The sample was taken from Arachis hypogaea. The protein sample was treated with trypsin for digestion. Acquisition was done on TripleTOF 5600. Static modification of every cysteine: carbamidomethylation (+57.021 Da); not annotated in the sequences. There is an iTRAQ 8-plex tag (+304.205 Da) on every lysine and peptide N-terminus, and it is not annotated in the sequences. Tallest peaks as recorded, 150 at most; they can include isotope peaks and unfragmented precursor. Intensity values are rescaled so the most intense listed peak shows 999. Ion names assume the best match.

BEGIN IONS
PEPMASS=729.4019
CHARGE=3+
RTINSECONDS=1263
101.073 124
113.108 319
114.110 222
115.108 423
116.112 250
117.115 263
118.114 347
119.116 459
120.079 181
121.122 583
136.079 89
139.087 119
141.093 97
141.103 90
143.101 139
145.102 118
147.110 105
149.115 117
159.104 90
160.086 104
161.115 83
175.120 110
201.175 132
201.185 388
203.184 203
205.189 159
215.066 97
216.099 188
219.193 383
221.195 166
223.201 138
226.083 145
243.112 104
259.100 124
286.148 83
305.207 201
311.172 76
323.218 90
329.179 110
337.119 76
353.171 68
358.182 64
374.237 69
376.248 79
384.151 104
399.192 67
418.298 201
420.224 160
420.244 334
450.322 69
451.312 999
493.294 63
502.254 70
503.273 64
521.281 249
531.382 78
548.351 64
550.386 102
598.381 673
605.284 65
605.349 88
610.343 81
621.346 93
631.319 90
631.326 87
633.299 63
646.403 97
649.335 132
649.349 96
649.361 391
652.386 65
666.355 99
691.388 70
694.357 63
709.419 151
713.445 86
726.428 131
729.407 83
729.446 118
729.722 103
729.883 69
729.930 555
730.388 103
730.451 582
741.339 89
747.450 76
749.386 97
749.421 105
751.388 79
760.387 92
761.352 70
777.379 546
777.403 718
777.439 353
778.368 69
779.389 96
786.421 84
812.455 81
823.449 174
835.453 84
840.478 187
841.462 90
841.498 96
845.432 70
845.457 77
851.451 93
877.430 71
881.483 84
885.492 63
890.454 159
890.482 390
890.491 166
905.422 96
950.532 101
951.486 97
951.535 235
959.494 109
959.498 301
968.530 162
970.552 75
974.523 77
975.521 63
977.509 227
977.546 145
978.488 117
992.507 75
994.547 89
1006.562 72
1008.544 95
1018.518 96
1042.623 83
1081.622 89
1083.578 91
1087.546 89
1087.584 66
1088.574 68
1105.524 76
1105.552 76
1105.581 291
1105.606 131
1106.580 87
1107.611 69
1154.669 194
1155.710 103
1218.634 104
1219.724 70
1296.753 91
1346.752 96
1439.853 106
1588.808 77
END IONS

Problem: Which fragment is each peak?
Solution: y1 = 451.31, y2 = 598.38, y3 = 726.43, y4 = 840.48, y5 = 968.53, y6 = 1081.62, y7²⁺ = 605.35, b1 = 420.24, b2 = 521.28, b3 = 649.35, b4 = 777.40, b5 = 890.49, b6 = 977.51, b7 = 1105.58, b8 = 1218.63, b11 = 1588.81, y3-NH3 = 709.42, y4-NH3 = 823.45, y5-NH3 = 951.54, b2-H2O = 503.27, b3-H2O = 631.33, b4-NH3 = 760.39, b6-H2O = 959.50, b7-H2O = 1087.55, a2 = 493.29, a3 = 621.35, internal QLS = 329.18, intact tag = 305.21, reporter ion = 113.11, reporter ion = 114.11, reporter ion = 115.11, reporter ion = 116.11, reporter ion = 117.12, reporter ion = 118.11, reporter ion = 119.12, reporter ion = 121.12, b7 13C = 1106.58

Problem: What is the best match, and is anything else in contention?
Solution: DTQQLSQIQNQFK (prob. 0.99)

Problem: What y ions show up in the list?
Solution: y1, y2, y3, y4, y5, y6 and y7.

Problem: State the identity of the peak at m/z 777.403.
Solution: mz=777.403; ion=b4; description=the first 4 residues (DTQQ), charge 1+